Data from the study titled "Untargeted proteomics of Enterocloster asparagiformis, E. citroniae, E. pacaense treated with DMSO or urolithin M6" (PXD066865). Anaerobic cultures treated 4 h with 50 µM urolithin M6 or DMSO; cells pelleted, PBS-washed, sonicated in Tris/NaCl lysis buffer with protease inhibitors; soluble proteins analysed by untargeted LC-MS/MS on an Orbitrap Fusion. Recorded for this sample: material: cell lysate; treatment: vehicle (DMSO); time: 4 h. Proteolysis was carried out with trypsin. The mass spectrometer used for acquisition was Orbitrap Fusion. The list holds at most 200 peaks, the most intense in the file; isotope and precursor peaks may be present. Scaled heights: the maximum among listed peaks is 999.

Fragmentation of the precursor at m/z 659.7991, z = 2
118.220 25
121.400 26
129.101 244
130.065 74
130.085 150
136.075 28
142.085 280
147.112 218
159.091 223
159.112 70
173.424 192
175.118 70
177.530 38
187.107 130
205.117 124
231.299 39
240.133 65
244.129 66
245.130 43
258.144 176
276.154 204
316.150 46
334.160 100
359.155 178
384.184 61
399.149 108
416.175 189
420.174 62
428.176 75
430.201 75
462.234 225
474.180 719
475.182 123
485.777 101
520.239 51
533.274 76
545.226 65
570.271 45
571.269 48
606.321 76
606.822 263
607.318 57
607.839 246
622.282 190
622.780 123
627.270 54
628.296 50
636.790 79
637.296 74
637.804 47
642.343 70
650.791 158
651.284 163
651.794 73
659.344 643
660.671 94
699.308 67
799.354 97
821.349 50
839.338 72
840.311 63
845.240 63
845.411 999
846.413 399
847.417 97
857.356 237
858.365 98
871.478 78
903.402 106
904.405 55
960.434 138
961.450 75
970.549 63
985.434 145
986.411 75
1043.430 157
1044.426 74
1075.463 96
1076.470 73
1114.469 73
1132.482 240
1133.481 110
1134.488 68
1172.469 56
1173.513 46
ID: K(cm)GDDPNTAWEK - leaning, 75% / other - doubtful, 25%
Measured neutral mass: 1317.584 Da
Assigned peaks: 129.101 y1-H2O, 130.085 y1-NH3, 147.112 y1, 159.091 immonium W, 159.112 a1, 244.129 b2, 258.144 y2-H2O, 276.154 y2, 359.155 b3, 384.184 PNTA internal, 420.174 b8-H2O++, 428.176 DPNT internal, 462.234 y3, 474.180 b4, 475.182 b4 M+1, 533.274 y4, 650.791 p-H2O++, 651.284 p-NH3++, 699.308 PNTAWE internal, 839.338 b8-H2O, 845.411 y7, 846.413 y7 M+1, 847.417 y7 M+2, 857.356 b8, 858.365 b8 M+1, 960.434 y8, 1043.430 b9, 1044.426 b9 M+1, 1075.463 y9, 1076.470 y9 M+1, 1114.469 y10-H2O, 1132.482 y10, 1133.481 y10 M+1, 1134.488 y10 M+2, 1172.469 b10